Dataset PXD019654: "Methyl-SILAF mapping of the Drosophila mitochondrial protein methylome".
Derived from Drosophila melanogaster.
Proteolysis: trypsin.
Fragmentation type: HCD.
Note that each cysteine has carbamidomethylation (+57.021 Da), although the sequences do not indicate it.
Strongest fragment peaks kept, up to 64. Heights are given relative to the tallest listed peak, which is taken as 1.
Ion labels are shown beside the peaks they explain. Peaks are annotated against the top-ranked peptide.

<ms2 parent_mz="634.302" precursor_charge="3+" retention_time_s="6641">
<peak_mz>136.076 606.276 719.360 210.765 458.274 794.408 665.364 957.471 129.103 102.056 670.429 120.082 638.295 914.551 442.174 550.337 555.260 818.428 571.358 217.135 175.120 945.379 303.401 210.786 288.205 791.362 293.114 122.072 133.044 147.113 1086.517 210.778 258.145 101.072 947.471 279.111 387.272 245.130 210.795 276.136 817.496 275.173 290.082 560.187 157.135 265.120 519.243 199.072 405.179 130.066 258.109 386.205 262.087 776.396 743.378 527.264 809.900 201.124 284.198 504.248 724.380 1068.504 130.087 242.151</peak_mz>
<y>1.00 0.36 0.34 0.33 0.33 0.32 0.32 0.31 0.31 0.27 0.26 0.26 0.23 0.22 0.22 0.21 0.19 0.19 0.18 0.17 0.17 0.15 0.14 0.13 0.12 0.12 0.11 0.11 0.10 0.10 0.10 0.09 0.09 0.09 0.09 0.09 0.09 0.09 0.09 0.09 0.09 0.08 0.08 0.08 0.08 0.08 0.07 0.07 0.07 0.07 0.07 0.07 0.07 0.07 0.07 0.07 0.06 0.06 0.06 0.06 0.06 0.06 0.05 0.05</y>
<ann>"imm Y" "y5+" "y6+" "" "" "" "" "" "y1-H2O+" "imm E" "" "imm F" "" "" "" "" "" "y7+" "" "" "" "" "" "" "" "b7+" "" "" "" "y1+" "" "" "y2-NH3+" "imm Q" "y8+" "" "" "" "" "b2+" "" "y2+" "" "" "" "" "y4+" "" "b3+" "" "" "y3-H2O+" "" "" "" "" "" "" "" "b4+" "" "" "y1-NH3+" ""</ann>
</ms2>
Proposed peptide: FQEVSEAYEVLSDEQK [99%]
Modified residues: none | Molecular formula: C83H125N19O32 | Bond coverage: 11 of 15 | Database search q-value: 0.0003 | Order not fixed by the main ion series: F1-Q2, S5-A7, D13-E14